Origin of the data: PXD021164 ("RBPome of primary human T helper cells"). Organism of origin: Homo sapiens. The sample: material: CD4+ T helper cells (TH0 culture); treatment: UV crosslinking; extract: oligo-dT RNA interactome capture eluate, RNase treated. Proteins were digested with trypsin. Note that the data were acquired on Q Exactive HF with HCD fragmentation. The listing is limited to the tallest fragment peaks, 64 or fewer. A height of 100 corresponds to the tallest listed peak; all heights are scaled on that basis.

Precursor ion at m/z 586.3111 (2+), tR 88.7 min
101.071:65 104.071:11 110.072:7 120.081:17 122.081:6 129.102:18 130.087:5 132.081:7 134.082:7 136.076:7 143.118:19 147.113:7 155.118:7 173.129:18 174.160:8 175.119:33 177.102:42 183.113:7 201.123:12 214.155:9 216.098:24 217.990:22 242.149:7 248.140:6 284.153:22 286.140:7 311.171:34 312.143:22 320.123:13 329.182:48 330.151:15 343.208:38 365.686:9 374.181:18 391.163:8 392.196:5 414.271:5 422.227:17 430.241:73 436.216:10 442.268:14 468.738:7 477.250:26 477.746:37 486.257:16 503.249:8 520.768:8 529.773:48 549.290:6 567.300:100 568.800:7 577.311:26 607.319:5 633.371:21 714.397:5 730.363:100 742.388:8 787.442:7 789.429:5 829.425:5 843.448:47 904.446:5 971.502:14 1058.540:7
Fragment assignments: 175.12 -> y1 | 343.21 -> y3 | 430.24 -> y4 | 567.30 -> y5 | 284.15 -> y5++ | 730.36 -> y6 | 365.69 -> y6++ | 843.45 -> y7 | 422.23 -> y7++ | 971.50 -> y8 | 486.26 -> y8++ | 1058.54 -> y9 | 529.77 -> y9++ | 201.12 -> b2 | 329.18 -> b3 | 442.27 -> b4 | 742.39 -> b6 | 829.43 -> b7 | 549.29 -> y5-H2O | 477.25 -> y8-H2O++ | 477.75 -> y8-NH3++ | 520.77 -> y9-H2O++ | 183.11 -> b2-H2O | 311.17 -> b3-H2O | 173.13 -> a2 | 414.27 -> a4 | 714.40 -> a6 | 577.31 -> parent-H2O++ | 214.16 -> int(QL-CO) | 216.10 -> int(SQ) | 242.15 -> int(QL) | 101.07 -> immonium Q | 110.07 -> immonium H | 136.08 -> immonium Y
Sequence: LSQLYHSPAR (strong)
PTMs: none
Precursor mass error: -5.9 ppm
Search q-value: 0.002
Protein match: ELAV-like protein 1 (ELAVL1, Q15717)
Position in protein: 196-205
Organism: Homo sapiens
Peptide ends: one end was not made by the enzyme
Order not fixed by the main ion series: P8-A9